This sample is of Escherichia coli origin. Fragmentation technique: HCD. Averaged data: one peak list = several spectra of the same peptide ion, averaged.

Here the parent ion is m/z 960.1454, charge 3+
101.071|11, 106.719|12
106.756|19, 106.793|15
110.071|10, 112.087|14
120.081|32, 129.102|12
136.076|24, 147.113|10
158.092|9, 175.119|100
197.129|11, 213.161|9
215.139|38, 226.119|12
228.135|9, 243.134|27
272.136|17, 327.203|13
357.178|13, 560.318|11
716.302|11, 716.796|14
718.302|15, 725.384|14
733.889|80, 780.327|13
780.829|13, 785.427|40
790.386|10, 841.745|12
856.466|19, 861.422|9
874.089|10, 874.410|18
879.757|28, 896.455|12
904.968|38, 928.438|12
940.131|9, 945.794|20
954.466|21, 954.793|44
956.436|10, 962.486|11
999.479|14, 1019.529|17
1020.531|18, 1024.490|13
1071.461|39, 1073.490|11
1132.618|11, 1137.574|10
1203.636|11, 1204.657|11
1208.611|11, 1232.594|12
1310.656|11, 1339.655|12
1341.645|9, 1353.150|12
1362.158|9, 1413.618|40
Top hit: IENTFLS(carb)EDQVDQLALYAPQATVNR 90%
Modified residues: carbamylation on S7 | Formula: C125H196N34O44 | Bond coverage: 9 of 24 | Species: Escherichia coli | Order not shown by the fragments: I1-E2, T4-F5, L6-A15, P19-Q20, A21-N24
Labelled peaks:
101.071|11 "imm. Q", 106.719|12 "unknown"
106.756|19 "unknown", 106.793|15 "unknown"
110.071|10 "unknown", 112.087|14 "imm. R-NH3"
120.081|32 "imm. F", 129.102|12 "unknown"
136.076|24 "imm. Y", 147.113|10 "unknown"
158.092|9 "y1-NH3", 175.119|100 "y1"
197.129|11 "unknown", 213.161|9 "unknown"
215.139|38 "a2", 226.119|12 "unknown"
228.135|9 "unknown", 243.134|27 "b2"
272.136|17 "y2-NH3", 327.203|13 "unknown"
357.178|13 "b3", 560.318|11 "y5"
716.302|11 "unknown", 716.796|14 "unknown"
718.302|15 "unknown", 725.384|14 "unknown"
733.889|80 "unknown", 780.327|13 "unknown"
780.829|13 "unknown", 785.427|40 "y7"
790.386|10 "unknown", 841.745|12 "unknown"
856.466|19 "y8", 861.422|9 "unknown"
874.089|10 "unknown", 874.410|18 "unknown"
879.757|28 "unknown", 896.455|12 "unknown"
904.968|38 "unknown", 928.438|12 "unknown"
940.131|9 "unknown", 945.794|20 "unknown"
954.466|21 "precursor-NH3³⁺", 954.793|44 "precursor-NH3³⁺ isotope"
956.436|10 "unknown", 962.486|11 "unknown"
999.479|14 "unknown", 1019.529|17 "y9"
1020.531|18 "y9 isotope", 1024.490|13 "unknown"
1071.461|39 "unknown", 1073.490|11 "unknown"
1132.618|11 "y10", 1137.574|10 "y20²⁺"
1203.636|11 "unknown", 1204.657|11 "unknown"
1208.611|11 "unknown", 1232.594|12 "unknown"
1310.656|11 "unknown", 1339.655|12 "unknown"
1341.645|9 "unknown", 1353.150|12 "unknown"
1362.158|9 "unknown", 1413.618|40 "unknown"